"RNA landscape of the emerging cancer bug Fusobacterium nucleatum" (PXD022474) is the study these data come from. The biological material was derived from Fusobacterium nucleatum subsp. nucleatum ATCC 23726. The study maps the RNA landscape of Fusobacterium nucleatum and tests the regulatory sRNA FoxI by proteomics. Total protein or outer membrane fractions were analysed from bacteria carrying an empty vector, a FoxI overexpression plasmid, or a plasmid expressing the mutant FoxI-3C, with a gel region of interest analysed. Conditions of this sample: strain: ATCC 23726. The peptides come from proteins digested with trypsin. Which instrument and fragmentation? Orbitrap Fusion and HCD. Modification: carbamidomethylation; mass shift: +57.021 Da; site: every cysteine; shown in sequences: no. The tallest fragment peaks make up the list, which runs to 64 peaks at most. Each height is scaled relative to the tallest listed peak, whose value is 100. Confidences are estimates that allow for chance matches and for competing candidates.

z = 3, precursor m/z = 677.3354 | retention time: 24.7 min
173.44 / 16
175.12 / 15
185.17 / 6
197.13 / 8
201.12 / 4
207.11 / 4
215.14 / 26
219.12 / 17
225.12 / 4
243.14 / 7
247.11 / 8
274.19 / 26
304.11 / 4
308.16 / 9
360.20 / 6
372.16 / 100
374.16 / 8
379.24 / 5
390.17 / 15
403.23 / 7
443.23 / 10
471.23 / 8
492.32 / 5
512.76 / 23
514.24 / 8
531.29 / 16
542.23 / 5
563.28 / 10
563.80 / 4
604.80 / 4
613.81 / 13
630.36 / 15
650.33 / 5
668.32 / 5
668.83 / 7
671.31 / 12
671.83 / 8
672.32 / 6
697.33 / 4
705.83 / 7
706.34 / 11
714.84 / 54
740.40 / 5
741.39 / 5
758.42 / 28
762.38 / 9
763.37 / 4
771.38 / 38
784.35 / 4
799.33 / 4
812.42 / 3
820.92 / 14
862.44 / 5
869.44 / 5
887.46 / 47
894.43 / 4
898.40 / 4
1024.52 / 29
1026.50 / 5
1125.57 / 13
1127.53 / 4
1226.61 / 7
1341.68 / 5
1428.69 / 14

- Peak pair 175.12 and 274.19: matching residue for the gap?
  A difference of 99.07 is observed; it matches valine (V), residue mass 99.07.

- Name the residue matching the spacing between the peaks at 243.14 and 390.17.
  The gap equals 147.03 and corresponds to methionine (M) with oxidation, which has a residue mass of 147.04.

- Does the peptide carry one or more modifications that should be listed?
  Yes, report oxidation on M3.

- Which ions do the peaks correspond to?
    372.16 b3-H2O
  714.84 y12²⁺
  887.46 y7
  771.38 y13²⁺
  1024.52 y8
  758.42 y6
  274.19 y2
  215.14 a2
  512.76 y8²⁺
  219.12 internal M[Oxidation]V-CO
  531.29 y4
  630.36 y5
  390.17 b3
  175.12 y1
  820.92 y14²⁺
  1428.69 y12
  613.81 y10²⁺
  1125.57 y9
  706.34 y12-H2O²⁺+i
  563.28 y9²⁺
  762.38 y13-H2O²⁺
  471.23 b4-H2O
  247.11 internal M[Oxidation]V
  705.83 y12-H2O²⁺
  243.14 b2
  1226.61 y10
  403.23 y3
  360.20 internal LM[Oxidation]V
  862.44 y15-CH4SO²⁺
  741.39 y6-NH3
  604.80 y10-H2O²⁺
  304.11 internal SDT
  225.12 b2-H2O
  894.43 y15²⁺
  201.12 internal IS

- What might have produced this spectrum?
  1) ELM[Oxidation]VISDTTHEQVQEVR	99%

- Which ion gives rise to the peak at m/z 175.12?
  m/z 175.12, ion y1, the last residue (R), charge 1+.

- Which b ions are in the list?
  b2 and b3.